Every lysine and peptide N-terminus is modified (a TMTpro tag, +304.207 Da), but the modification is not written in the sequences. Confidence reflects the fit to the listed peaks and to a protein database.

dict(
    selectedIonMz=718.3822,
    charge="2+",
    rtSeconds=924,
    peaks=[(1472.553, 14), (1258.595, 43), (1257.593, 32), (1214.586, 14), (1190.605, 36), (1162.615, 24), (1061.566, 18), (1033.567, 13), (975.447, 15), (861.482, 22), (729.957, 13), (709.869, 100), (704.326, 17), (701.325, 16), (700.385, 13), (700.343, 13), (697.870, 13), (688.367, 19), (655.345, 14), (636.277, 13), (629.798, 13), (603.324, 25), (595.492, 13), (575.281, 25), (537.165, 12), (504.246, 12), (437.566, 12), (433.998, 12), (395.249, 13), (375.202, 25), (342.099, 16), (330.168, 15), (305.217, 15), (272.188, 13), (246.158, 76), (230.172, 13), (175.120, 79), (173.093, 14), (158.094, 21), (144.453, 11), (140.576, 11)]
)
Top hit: RAAEEAEEAR (almost certain, 99%)
Mass error: +7.7 ppm; Share of listed intensity explained: 55%; Bond coverage: 7 of 9; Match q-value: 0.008; Source protein: Plectin (Plec, Q9QXS1); Location: 2233-2242; Organism: Mus musculus; Measured neutral mass: 1434.750 Da
Peaks accounted for:
* 158.094 = y1-NH3+
* 175.120 = y1+
* 246.158 = y2+
* 305.217 = intact tag
* 375.202 = y3+
* 504.246 = y4+
* 575.281 = y5+
* 704.326 = y6+
* 709.869 = precursor-NH3++
* 861.482 = b5+
* 975.447 = y9+
* 1033.567 = a7+
* 1061.566 = b7+
* 1162.615 = a8+
* 1190.605 = b8+

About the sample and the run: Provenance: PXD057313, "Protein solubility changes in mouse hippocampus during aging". The specimen is from Mus musculus. Conditions of this sample: run type: fraction series; material: hippocampus; fraction: 13. The proteins had been digested by trypsin. Mass spectrometer: Orbitrap Exploris 480. Fragmentation method: HCD.